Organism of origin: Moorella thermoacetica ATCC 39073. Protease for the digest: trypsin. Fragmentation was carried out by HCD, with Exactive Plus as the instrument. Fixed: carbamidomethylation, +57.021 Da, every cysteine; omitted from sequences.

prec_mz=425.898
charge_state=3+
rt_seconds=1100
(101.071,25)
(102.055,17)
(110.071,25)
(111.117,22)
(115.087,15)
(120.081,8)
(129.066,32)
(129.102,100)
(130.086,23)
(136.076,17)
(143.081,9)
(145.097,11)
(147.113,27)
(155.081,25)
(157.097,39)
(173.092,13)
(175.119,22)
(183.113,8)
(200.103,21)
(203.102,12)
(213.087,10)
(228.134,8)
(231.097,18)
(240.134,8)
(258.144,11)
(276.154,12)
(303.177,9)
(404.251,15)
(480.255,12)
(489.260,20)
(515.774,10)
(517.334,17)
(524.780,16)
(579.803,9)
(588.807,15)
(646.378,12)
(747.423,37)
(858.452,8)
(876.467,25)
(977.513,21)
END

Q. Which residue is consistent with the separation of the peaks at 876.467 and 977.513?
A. The distance between the peaks is 101.046, which fits the residue mass of threonine (T), 101.048.

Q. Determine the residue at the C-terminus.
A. K, that is, lysine.

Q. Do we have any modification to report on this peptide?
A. None.

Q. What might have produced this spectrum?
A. VGAATETELKEK (firm)

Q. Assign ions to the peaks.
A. y1 (147.11), y2 (276.15), y3 (404.25), y4 (517.33), y5 (646.38), y6 (747.42), y7 (876.47), y8 (977.51), y8^2 (489.26), y9^2 (524.78), y11^2 (588.81), b2 (157.10), b3 (228.13), y1-NH3 (130.09), y2-H2O (258.14), y7-H2O (858.45), y8-H2O^2 (480.26), y9-H2O^2 (515.77), y11-H2O^2 (579.80), a2 (129.10), GA-CO internal (101.07), AA-CO internal (115.09), GA internal (129.07), AA internal (143.08), AT-CO internal (145.10), AT-H2O internal (155.08), AT internal (173.09), GAA internal (200.10), TE-CO internal (203.10), TE-H2O internal (213.09), TE internal (231.10), E immonium (102.06)

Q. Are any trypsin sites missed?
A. n = 1; after K10.